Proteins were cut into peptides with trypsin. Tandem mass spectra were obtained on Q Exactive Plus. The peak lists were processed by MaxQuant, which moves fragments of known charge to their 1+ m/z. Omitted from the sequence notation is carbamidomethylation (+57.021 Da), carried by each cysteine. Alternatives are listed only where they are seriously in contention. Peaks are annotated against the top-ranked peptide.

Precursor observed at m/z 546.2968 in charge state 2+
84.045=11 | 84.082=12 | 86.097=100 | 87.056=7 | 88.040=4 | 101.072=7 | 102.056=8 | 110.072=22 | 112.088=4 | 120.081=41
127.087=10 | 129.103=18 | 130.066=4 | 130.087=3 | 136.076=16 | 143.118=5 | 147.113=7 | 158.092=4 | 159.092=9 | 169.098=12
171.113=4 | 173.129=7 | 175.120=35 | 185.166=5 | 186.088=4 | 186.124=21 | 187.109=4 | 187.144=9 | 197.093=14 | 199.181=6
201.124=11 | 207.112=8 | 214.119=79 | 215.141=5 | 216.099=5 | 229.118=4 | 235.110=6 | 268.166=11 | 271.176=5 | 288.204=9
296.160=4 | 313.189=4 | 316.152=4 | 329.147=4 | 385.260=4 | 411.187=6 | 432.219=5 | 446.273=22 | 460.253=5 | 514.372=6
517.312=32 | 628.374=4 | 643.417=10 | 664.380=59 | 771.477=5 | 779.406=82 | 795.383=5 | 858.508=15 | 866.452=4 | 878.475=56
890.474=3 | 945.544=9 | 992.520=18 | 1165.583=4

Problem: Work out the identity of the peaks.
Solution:
175.120	y1 +R
288.204	y2 +L
446.273	y4 +GT
517.312	y5 +A
664.380	y6 +F
779.406	y7 +D
878.475	y8 +V
992.520	y9 +N
214.119	b2 +VN
313.189	b3 +V
158.092	y1-NH3
271.176	y2-NH3
197.093	b2-NH3
296.160	b3-NH3
411.187	b4-NH3
186.124	a2
187.144	int TL-CO
215.141	int TL
329.147	int NVD
86.097	Imm-L/I
87.056	Imm-N
88.040	Imm-D
112.088	Imm-R-NH3
120.081	Imm-F

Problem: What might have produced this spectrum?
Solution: VNVDFAGTLR 99%

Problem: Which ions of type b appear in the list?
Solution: b2 and b3.